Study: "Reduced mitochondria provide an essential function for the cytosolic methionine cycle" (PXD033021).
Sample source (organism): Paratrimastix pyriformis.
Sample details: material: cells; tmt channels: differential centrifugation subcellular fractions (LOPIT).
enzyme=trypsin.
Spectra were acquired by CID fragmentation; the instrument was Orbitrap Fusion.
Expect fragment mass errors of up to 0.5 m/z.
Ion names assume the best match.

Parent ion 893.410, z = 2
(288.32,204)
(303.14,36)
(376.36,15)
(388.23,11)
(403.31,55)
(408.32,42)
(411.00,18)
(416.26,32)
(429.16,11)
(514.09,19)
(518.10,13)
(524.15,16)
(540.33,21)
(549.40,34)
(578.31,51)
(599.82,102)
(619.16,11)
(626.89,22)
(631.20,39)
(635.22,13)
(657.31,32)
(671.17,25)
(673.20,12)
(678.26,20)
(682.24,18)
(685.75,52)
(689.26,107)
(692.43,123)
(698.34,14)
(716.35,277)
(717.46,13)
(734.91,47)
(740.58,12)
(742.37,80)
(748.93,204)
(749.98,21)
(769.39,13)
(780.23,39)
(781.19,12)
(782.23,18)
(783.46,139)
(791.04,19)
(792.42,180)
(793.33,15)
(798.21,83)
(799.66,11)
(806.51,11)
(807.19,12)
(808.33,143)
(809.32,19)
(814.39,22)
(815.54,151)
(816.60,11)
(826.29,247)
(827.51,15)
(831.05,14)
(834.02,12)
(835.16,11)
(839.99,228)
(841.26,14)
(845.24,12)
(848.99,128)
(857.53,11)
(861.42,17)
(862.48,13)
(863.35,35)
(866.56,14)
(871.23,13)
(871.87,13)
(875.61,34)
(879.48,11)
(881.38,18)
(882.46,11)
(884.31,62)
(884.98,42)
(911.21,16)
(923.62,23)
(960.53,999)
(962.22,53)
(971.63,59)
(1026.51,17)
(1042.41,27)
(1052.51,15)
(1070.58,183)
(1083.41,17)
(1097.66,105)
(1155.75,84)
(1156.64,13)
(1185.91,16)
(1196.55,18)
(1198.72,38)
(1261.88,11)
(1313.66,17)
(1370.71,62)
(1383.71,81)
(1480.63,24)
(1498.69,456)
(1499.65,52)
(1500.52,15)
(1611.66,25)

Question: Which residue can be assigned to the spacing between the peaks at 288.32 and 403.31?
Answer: A difference of 114.99 is observed; it matches aspartate (D), residue mass 115.03.

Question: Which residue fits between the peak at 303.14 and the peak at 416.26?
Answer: Gap: 113.12 | Match: leucine or isoleucine (L/I) | Residue mass: 113.08

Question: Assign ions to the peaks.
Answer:
m/z 288.32: y2+
m/z 403.31: y3+
m/z 716.35: y6+
m/z 863.35: y7+
m/z 960.53: y8+
m/z 1097.66: y9+
m/z 549.40: y9++
m/z 1198.72: y10+
m/z 599.82: y10++
m/z 657.31: y11++
m/z 1370.71: y12+
m/z 742.37: y13++
m/z 303.14: b2+
m/z 416.26: b3+
m/z 689.26: b6+
m/z 826.29: b7+
m/z 923.62: b8+
m/z 1070.58: b9+
m/z 1383.71: b12+
m/z 692.43: b12++
m/z 1498.69: b13+
m/z 1611.66: b14+
m/z 540.33: y9-H2O++
m/z 798.21: y14-H2O++
m/z 808.33: b7-H2O+
m/z 1480.63: b13-H2O+
m/z 717.46: y6+ 13C
m/z 809.32: b7-H2O+ 13C
m/z 1499.65: b13+ 13C

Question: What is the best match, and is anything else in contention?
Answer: (ac)-MEIGDTHPFPTDDIR - 99%

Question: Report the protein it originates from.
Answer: Dynein molecular motor protein light chain 1 (PAPYR_10606, A0ABQ8U5J6), residues 1 to 15.